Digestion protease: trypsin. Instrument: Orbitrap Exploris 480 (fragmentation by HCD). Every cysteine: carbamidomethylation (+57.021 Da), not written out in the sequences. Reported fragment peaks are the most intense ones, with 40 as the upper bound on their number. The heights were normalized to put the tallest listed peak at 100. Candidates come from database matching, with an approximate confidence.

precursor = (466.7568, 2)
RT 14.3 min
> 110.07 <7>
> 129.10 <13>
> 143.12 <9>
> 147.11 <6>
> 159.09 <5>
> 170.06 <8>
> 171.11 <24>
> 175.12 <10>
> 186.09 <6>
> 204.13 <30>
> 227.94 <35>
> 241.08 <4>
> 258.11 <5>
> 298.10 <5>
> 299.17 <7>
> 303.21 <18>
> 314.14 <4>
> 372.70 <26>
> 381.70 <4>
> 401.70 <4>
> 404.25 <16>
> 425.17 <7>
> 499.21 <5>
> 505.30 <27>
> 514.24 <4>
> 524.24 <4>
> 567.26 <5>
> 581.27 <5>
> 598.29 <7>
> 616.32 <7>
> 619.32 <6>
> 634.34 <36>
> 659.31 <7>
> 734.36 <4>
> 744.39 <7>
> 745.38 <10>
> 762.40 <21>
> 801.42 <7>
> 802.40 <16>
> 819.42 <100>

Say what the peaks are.
129.10 (y1-H2O), 143.12 (a2), 147.11 (y1), 171.11 (b2), 186.09 (internal-GQ), 204.13 (y2), 258.11 (internal-QE), 299.17 (b3), 303.21 (y3), 372.70 (y7-H2O++), 381.70 (y7++), 401.70 (y8-NH3++), 404.25 (y4), 505.30 (y5), 634.34 (y6), 744.39 (y7-H2O), 745.38 (y7-NH3), 762.40 (y7), 801.42 (y8-H2O), 802.40 (y8-NH3), 819.42 (y8)

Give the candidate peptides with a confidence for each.
LGQETTVGK
Confidence: high, 99%

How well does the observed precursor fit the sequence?
With a calculated m/z of 466.7560, the error comes to +1.7 ppm.

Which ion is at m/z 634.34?
That peak, m/z 634.34, is y6: the last 6 residues (ETTVGK), charge 1+.

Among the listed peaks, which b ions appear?
b2 and b3.